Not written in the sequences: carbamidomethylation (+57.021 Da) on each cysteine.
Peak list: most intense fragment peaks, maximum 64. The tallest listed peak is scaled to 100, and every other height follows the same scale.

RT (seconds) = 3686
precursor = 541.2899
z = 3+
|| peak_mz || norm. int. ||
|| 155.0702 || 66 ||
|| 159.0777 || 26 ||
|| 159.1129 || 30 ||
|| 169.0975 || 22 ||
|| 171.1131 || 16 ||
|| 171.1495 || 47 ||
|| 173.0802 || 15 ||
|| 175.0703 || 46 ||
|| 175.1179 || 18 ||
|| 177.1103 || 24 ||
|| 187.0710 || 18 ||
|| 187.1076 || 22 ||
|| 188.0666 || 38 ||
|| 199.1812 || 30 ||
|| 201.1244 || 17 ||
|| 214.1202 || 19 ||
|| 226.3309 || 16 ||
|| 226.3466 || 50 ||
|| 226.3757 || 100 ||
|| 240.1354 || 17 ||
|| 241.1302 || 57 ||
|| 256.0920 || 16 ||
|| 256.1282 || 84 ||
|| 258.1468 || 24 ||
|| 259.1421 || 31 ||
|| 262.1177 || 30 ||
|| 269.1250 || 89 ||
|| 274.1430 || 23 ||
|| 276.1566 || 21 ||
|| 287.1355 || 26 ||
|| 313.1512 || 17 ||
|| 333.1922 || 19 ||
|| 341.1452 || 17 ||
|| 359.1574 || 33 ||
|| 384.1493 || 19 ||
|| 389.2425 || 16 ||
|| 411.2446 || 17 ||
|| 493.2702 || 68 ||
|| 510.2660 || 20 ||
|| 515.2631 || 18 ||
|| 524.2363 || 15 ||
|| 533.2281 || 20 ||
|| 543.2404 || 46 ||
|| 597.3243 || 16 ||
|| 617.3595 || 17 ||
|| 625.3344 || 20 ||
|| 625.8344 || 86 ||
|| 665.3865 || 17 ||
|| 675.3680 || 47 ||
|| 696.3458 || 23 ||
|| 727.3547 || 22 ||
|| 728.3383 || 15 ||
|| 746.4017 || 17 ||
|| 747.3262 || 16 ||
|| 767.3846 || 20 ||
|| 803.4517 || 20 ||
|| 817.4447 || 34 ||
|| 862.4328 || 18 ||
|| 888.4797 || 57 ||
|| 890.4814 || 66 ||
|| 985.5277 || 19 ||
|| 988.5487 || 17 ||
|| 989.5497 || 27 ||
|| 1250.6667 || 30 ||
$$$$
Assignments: 276.1566 is y(2) +EK | 389.2425 is y(3) +L | 665.3865 is y(5) +YL | 333.1922 is y(5)²⁺ | 988.5487 is y(8) +VSH | 625.3344 is y(11)²⁺ +GGF | 175.0703 is b(2) +SS | 274.1430 is b(3) +V | 258.1468 is y(2)-H2O | 256.1282 is b(3)-H2O
Ranked matches: {"SSVVGGFVSHYLLEK": "90%"}
Modified residues: none | Monoisotopic mass: 1620.8512 Da | Matched intensity: 15% | Bond coverage: 7 of 14 | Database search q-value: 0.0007 | Protein: Unconventional myosin-VI (MYO6, Q9UM54) | Position in protein: 218-232 | Organism: Homo sapiens

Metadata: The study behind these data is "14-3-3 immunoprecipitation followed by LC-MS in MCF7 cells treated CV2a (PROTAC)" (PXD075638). Organism(s): Homo sapiens. Conditions of this sample: strain: MCF7; material: cells; extract: pan-14-3-3 immunoprecipitation. Enzyme: trypsin. Acquisition: HCD on Orbitrap Exploris 480.